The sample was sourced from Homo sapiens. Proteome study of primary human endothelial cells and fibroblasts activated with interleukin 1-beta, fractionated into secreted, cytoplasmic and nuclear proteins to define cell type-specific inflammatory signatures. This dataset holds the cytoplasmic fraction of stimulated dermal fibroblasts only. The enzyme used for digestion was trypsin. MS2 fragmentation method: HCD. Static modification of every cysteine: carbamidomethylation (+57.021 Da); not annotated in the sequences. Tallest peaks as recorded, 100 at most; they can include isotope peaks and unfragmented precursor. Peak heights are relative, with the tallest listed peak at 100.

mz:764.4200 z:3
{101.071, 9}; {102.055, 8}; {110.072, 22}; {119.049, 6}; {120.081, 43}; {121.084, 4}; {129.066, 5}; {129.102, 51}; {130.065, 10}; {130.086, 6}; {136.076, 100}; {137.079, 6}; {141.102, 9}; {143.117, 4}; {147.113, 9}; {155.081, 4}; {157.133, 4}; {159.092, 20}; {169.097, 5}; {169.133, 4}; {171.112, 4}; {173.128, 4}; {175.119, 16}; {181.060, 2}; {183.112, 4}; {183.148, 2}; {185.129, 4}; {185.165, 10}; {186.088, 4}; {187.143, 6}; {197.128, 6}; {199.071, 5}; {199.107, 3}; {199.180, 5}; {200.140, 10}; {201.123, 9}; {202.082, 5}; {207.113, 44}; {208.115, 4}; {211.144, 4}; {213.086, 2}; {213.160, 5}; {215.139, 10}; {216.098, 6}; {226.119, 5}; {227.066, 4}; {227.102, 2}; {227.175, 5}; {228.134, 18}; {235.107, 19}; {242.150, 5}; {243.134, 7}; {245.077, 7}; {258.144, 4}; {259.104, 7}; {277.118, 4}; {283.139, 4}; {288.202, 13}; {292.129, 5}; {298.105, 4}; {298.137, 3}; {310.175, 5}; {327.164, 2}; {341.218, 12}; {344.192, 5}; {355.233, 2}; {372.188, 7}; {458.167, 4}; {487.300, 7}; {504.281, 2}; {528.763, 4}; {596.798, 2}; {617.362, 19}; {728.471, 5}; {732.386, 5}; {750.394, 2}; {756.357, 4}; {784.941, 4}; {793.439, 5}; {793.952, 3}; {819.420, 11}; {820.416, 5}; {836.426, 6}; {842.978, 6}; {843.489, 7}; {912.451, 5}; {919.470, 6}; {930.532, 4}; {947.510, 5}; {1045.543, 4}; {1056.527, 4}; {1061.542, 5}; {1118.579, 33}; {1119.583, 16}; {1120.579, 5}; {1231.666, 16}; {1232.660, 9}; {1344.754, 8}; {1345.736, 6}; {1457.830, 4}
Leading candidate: YAGSNIVQLLIGNKSDLSELR via the M+1 peak
Confidence: 90%
Not ruled out: n/a
Explained intensity: 47%
Cleavages seen: 16 of 20
Protein match: Ras-related protein Rab-43 (RAB43, Q86YS6)
Protein positions: 119-139
Neutral mass: 2290.238 Da (M+1 peak)
Order not fixed by the main ion series: Y1-A2, S4-I6, S18-E19
Marked peaks:
y1 +R 175.119
y2 +L 288.202
y4 +SE 504.281
y5 +L 617.362
y6 +D 732.386
y7 +S 819.420
y8 +K 947.510
y9 +N 1061.542
y10 +G 1118.579
y11 +I 1231.666
y12 +L 1344.754
y13 +L 1457.830
y14++ +Q 793.439
y15++ +V 842.978
b2 +YA 235.107
b3 +G 292.129
y14-NH3++ 784.941
a2 207.113
internal-AGS 216.098
internal-GSN 259.104
internal-IVQ 341.218
internal-QLL 355.233
internal-GSNI 372.188
imm Q 101.071
imm E 102.055
imm Y 136.076
imm Y iso1 137.079
a2 iso1 208.115
y7 iso1 820.416
y10 iso1 1119.583
y10 iso2 1120.579
y11 iso1 1232.660